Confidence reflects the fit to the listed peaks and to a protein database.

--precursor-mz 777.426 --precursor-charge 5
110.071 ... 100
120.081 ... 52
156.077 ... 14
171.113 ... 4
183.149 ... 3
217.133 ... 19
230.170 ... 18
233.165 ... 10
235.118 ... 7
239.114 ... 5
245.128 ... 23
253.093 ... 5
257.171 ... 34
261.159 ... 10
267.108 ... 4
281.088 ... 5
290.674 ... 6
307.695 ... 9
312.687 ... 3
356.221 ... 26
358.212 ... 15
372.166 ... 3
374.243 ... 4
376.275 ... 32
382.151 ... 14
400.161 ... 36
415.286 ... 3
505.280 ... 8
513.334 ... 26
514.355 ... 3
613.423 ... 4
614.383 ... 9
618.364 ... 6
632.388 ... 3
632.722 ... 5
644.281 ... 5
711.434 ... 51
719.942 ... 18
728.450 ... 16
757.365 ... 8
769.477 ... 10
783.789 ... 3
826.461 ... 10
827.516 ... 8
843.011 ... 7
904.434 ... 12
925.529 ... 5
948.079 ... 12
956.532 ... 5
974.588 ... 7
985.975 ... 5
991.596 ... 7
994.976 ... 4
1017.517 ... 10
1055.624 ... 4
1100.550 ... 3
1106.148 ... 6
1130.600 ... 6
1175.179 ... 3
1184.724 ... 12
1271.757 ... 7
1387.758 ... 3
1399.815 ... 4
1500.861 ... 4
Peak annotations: immonium H = 110.071; immonium F = 120.081; y4 = 711.434; b3 = 400.161; y2^2+ = 257.171; y1 = 376.275; y4^2+ = 356.221; y2 = 513.334; int PF = 245.128; int PF-CO = 217.133; intact tag = 230.170; y9^2+ = 719.942; int PFL = 358.212; b3-H2O = 382.151; y13^2+ = 948.079; b7 = 904.434; y5 = 826.461; y10^2+ = 769.477; b8 = 1017.517; int FL-CO = 233.165; int FL = 261.159; y3^2+ = 307.695; y3 = 614.383; b6 = 757.365; int PFLF = 505.280; y14^2+ = 991.596; y11^2+ = 843.011; int HP = 235.118; int PFLFI = 618.364; b9 = 1130.600; y16^2+ = 1106.148; int DH = 253.093; y6 = 925.529; int HT = 239.114; b5 = 644.281; y13^3+ isotope = 632.722; b16-H2O^2+ = 985.975; int LFI = 374.243; int VGK[+229.1629]V = 613.423; b16^2+ = 994.976; y15^2+ = 1055.624; int EH = 267.108; int GK[+229.1629] = 415.286; int VGK[+229.1629] = 514.355; y13^3+ = 632.388; a3 = 372.166
Proposed peptides:
- FDHPFLFIIFEEHTQSPIFVGK[+229.1629]VVDPTHK[+229.1629], low, 50%
- FDHPFLFIIFEEHTQSPLFVGK[+229.1629]VVDPTHK[+229.1629], low, 50%
Observed mass: 3882.094 Da

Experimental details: Organism(s): Mus musculus. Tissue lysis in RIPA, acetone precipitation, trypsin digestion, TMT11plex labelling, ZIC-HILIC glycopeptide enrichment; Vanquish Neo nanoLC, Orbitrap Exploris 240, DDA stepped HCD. Conditions of this sample: strain: C57BL/6N; sex: male and female mixed in TMT set. The proteins were cleaved with trypsin. Instrument and fragmentation method: Orbitrap Exploris 240, HCD.